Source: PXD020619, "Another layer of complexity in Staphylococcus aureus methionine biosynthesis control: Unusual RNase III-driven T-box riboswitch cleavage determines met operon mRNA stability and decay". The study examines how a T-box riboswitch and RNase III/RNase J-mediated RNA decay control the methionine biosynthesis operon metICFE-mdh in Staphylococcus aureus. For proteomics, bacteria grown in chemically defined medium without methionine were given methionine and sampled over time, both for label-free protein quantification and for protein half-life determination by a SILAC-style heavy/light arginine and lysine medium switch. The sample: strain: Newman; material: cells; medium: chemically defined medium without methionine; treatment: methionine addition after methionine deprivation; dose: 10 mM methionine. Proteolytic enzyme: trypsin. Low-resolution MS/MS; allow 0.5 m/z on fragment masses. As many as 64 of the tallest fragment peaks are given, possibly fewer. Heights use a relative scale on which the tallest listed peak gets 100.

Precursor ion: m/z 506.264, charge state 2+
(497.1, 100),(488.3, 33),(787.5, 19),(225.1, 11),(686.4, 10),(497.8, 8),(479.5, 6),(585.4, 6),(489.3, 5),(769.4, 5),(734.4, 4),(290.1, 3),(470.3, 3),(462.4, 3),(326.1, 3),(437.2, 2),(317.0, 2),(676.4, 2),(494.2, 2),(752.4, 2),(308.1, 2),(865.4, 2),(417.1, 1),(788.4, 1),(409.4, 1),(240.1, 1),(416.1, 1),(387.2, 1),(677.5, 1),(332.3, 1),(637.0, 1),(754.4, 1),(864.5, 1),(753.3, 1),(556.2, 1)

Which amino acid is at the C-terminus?
It is lysine (K).

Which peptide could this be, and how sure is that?
SHTTPNNLK
Assignment confidence: 0.99

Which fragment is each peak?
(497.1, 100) parent-H2O²⁺,(488.3, 33) y4,(787.5, 19) y7,(225.1, 11) b2,(686.4, 10) y6,(497.8, 8) ?,(479.5, 6) ?,(585.4, 6) y5,(489.3, 5) y4 M+1,(769.4, 5) y7-H2O,(734.4, 4) b7-H2O,(290.1, 3) ?,(470.3, 3) y4-H2O,(462.4, 3) ?,(326.1, 3) b3,(437.2, 2) ?,(317.0, 2) ?,(676.4, 2) ?,(494.2, 2) ?,(752.4, 2) b7,(308.1, 2) ?,(865.4, 2) b8,(417.1, 1) ?,(788.4, 1) y7 M+1,(409.4, 1) ?,(240.1, 1) ?,(416.1, 1) ?,(387.2, 1) ?,(677.5, 1) ?,(332.3, 1) ?,(637.0, 1) ?,(754.4, 1) ?,(864.5, 1) ?,(753.3, 1) b7 M+1,(556.2, 1) ?

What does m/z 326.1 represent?
The peak at m/z 326.1 comes from b3, that is, the first 3 residues (SHT), charge 1+.

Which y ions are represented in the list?
y4, y5, y6 and y7.

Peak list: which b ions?
b2, b3, b7 and b8.

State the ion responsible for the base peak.
m/z 497.1 = parent-H2O²⁺; the whole peptide after loss of water.